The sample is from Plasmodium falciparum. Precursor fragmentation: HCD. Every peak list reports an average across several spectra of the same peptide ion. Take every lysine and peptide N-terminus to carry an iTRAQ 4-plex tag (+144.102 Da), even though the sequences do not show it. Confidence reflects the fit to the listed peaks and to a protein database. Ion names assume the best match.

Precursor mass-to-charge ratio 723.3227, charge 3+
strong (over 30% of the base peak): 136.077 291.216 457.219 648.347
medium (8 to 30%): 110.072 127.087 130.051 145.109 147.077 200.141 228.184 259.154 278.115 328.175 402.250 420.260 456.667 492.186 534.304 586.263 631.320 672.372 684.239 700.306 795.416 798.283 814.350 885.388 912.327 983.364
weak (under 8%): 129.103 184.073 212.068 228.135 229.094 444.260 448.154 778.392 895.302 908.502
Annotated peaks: 291.216: y_1 +K, 420.260: y_2 +E, 534.304: y_3 +N, 648.347: y_4 +N, 795.416: y_5 +F, 908.502: y_6 +L, 259.154: b_1 +N, 684.239: b_4 +S[+79.9663]EE, 798.283: b_5 +N, 912.327: b_6 +N, 983.364: b_7 +A, 402.250: y_2-H2O, 631.320: y_4-NH3, 778.392: y_5-NH3, 328.175: b_2-H3PO4, 457.219: b_3-H3PO4, 586.263: b_4-H3PO4, 700.306: b_5-H3PO4, 814.350: b_6-H3PO4, 895.302: b_6-NH3, 885.388: b_7-H3PO4, 200.141: int. NL-CO, 228.135: int. NL, 229.094: int. NN, 278.115: int. YN, 136.077: immonium Y, 145.109: tag ion
Assignment: NS[+79.9663]EENNAYNLFNNEK
Conf.: 99%
Could also be: none in contention
Modifications: phosphorylation on S2; Backbone bonds with an ion: 11 of 14; Residues whose order the peaks leave open: S2-E4, Y8-N9